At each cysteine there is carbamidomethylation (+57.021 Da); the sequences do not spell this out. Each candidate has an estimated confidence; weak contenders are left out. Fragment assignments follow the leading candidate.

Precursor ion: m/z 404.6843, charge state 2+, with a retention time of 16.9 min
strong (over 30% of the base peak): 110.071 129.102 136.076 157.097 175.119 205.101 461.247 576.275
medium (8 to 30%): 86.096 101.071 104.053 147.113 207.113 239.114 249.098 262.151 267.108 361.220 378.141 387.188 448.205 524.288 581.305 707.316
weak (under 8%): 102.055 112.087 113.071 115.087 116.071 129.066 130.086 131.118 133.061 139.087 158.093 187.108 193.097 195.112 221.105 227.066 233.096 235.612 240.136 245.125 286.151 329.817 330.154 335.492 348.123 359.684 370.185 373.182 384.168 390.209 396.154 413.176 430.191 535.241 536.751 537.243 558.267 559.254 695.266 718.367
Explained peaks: 175.119 is y1, 390.209 is y3, 461.247 is y4, 576.275 is y5, 707.316 is y6, 233.096 is b2, 348.123 is b3, 158.093 is y1-NH3, 286.151 is y2-NH3, 373.182 is y3-NH3, 558.267 is y5-H2O, 205.101 is a2, 101.071 is Q immonium, 104.053 is M immonium, 112.087 is R-NH3 immonium
Interpretation: TMDASQR 99%
Chemical formula: C30H53N11O13S
Theoretical neutral mass: 807.3545 Da
Precursor error: -0.6 ppm
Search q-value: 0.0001
Further peaks fit a co-eluting peptide: HEEKQDQHGYVSR (4+, m/z 403.94): 262.151 is y2, 267.108 is b2, 361.220 is y3, 396.154 is b3, 581.305 is y5, 718.367 is y6

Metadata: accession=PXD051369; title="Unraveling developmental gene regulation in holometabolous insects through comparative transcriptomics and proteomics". The analysed material came from Bombyx mori. Digest: trypsin. Mass spectrometer: Orbitrap Exploris 480. Fragmentation method: HCD.